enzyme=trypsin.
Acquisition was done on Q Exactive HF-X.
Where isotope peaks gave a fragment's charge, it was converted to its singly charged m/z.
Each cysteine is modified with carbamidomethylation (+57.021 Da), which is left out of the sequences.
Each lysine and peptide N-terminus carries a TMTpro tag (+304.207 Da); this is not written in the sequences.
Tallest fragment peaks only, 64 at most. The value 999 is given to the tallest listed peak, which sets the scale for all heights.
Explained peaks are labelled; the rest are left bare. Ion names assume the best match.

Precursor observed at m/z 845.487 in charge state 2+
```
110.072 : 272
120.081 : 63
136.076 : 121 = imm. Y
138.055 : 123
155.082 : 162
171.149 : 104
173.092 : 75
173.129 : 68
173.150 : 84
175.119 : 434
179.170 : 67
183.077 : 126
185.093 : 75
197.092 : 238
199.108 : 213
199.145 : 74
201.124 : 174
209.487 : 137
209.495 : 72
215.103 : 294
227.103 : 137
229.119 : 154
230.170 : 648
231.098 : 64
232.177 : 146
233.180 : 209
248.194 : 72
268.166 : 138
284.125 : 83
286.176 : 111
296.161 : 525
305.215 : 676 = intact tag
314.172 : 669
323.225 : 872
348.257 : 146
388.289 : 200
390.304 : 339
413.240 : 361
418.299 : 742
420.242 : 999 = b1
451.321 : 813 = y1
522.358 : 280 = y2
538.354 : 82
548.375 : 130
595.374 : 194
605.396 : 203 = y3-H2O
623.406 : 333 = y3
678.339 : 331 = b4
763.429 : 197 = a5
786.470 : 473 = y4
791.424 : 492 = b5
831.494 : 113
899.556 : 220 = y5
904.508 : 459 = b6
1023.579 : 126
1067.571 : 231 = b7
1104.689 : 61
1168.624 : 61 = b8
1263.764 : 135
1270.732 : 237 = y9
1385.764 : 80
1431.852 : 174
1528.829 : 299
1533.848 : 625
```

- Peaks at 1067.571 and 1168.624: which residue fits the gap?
  Gap: 101.053 | Match: threonine (T) | Residue mass: 101.048

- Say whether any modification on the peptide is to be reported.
  No modifications to list.

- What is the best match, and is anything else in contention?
  DGSNIIYTAK - confident

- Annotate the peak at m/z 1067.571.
  The peak at m/z 1067.571 is assigned to b7, which represents the first 7 residues (DGSNIIY), charge 1+.

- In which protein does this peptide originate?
  DnaJ homolog subfamily B member 4 (DNAJB4, Q9UDY4), residues 246 to 255.

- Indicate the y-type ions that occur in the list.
  y1, y2, y3, y4, y5 and y9.

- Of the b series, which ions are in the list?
  b1, b4, b5, b6, b7 and b8.